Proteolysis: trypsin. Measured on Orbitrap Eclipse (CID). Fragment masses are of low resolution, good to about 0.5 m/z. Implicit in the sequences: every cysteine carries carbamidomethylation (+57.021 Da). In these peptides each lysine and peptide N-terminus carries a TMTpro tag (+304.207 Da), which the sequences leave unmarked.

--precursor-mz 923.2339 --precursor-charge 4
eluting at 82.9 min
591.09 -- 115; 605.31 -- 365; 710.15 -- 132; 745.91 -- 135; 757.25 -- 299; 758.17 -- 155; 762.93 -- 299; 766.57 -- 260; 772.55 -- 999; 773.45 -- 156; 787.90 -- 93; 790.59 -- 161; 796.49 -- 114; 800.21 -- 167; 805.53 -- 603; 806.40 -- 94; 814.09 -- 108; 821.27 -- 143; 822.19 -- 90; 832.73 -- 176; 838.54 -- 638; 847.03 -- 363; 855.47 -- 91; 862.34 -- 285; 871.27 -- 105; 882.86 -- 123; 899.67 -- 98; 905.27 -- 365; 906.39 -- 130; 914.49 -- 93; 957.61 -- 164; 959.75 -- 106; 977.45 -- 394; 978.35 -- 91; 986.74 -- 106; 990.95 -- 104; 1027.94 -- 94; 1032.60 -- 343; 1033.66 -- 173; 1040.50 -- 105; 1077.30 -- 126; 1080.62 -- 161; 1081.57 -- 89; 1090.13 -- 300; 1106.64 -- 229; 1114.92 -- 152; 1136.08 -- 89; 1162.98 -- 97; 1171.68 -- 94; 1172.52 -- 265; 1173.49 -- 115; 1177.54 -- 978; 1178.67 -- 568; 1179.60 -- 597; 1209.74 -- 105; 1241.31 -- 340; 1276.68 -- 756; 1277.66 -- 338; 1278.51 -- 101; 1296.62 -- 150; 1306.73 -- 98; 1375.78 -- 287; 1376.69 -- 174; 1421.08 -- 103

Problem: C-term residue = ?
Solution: R = arginine.

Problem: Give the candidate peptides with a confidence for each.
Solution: KLTEEPLASDAANDNHVVAEGVTEESLSR
Match probability: 99%

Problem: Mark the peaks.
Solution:
b_5(2+)	605.31
y_14(2+)	757.25
b_16(3+)	772.55
y_15(2+)	814.09
y_7	821.27
y_7 iso1	822.19
b_18(3+)	838.54
b_10(2+)	847.03
b_20(3+)	905.27
y_9	977.45
y_9 iso1	978.35
b_14(2+)	1032.60
b_4 or b_15-H2O(2+)	1080.62
y_10	1106.64
y_22(2+)	1136.08
y_11	1177.54
y_11 iso1	1178.67
b_5	1209.74
y_24(2+)	1241.31
y_12	1276.68
y_12 iso1	1277.66
b_6	1306.73
y_13	1375.78
y_13 iso1	1376.69
y_27(2+)	1421.08

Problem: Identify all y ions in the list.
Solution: y7, y9, y10, y11, y12, y13, y14, y15, y22, y24 and y27.

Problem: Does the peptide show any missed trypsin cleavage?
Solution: 1 found, after K1.